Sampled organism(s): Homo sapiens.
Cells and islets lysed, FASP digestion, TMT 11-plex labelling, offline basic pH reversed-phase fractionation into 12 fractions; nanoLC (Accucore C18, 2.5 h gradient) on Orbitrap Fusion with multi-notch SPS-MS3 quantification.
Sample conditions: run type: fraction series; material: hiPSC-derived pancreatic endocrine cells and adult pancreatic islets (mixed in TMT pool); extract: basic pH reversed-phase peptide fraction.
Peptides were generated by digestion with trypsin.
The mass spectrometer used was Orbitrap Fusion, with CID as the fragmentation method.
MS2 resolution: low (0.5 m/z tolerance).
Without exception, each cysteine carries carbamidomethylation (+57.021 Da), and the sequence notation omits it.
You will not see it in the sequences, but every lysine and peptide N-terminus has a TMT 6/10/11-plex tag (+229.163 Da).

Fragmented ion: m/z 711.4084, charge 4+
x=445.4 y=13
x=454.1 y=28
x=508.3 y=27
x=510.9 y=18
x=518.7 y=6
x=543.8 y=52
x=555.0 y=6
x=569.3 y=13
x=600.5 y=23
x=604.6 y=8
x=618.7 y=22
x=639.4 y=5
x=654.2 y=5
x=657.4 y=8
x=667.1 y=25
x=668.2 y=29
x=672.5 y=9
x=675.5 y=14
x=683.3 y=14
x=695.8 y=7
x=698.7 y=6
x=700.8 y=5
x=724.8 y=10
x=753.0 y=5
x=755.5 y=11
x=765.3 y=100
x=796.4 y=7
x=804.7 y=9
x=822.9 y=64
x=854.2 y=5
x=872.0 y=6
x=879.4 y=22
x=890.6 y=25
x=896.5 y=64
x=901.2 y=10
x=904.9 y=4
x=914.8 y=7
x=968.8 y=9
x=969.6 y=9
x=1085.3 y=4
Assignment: FKGDETVVIGQGKPYVFDR
Posterior probability: 99%
Chemical formula: C123[13C]12H211N28[15N]3O35
Precursor mass error: +1.7 ppm
Matched intensity: 31%
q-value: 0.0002
Species: Homo sapiens
Precursor neutral mass: 2841.604 Da
Matched peaks:
  454.1 b4++
  618.7 b7++
  668.2 b8++
  683.3 b13+++
  724.8 b9++
  753.0 b10++
  796.4 y6
  804.7 y12++
  822.9 y18+++
  854.2 y13++
  890.6 b18+++
  904.9 y14++